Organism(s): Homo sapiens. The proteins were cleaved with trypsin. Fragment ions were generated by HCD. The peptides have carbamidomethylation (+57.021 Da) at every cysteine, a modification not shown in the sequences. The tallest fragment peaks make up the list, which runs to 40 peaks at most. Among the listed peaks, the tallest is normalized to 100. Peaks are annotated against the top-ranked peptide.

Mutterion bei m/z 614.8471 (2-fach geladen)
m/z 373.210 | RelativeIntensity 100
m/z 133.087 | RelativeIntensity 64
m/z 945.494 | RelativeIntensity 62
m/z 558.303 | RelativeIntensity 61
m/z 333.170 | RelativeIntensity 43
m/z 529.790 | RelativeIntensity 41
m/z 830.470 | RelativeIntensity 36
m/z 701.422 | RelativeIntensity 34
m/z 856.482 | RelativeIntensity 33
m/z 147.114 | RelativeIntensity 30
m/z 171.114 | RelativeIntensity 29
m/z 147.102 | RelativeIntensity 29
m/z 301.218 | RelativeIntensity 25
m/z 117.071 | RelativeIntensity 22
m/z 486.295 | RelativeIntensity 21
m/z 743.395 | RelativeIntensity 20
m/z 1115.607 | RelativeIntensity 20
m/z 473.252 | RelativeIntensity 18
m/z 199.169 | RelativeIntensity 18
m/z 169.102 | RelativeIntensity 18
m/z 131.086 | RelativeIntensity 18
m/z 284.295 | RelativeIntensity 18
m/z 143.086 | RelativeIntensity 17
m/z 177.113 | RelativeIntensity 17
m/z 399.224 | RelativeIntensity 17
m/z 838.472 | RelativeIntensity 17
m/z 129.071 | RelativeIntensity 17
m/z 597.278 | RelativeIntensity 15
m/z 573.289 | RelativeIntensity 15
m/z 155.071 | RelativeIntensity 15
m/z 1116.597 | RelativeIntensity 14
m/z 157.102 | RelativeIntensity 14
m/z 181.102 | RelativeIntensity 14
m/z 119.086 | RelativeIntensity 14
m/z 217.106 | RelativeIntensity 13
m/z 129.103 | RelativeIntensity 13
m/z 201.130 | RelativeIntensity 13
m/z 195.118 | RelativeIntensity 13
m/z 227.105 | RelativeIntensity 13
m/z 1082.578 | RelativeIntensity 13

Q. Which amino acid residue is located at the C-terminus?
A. Lysine (K)

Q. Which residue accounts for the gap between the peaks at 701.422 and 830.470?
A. A gap of 129.048 fits glutamate (E), residue mass 129.043.

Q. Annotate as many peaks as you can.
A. 129.103 y1-H2O, 147.114 y1, 171.114 b2, 227.105 int. PE, 373.210 y3, 399.224 b4, 473.252 y8^2+, 486.295 y4, 529.790 y9^2+, 558.303 y10^2+, 701.422 y6, 743.395 b7, 830.470 y7, 838.472 b8-H2O, 856.482 b8, 945.494 y8, 1082.578 b10, 1115.607 y10

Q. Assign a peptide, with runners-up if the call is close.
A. LGLDESKLPEK
How sure: almost certain, 99%

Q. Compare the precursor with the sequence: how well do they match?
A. The theoretical m/z is 614.8428, which gives an error of +7.0 ppm.